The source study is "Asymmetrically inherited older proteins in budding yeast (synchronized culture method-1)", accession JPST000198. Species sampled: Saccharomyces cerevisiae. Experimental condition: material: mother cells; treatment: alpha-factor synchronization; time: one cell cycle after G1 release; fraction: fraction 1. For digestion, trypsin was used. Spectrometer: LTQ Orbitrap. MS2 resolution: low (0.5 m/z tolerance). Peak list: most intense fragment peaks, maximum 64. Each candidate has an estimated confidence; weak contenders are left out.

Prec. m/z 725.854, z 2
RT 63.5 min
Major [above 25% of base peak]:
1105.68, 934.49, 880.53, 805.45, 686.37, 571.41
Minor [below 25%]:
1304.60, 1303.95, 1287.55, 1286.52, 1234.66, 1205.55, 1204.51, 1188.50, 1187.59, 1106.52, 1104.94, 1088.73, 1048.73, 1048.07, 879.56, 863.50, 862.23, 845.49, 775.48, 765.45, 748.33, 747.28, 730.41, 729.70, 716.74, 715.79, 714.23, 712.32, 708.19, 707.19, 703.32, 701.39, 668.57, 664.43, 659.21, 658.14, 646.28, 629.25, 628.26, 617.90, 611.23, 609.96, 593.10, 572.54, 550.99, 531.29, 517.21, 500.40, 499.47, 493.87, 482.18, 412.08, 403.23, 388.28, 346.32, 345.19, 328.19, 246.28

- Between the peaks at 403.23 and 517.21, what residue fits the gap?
  Gap of 113.98 observed, consistent with residue mass 114.04 for asparagine (N).

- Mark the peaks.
  328.19 b3-H2O | 403.23 b4 | 517.21 b5 | 617.90 y11++ | 628.26 b6-H2O | 629.25 b6-NH3 | 646.28 b6 | 668.57 y12++ | 716.74 prec-H2O++ | 805.45 y7 | 934.49 y8 | 1048.73 y9 | 1088.73 y10-NH3 | 1105.68 y10 | 1106.52 y10 isotope | 1234.66 y11

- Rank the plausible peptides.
  DTEGNELDPEVVK[Label:13C(6)]
Posterior probability: 99%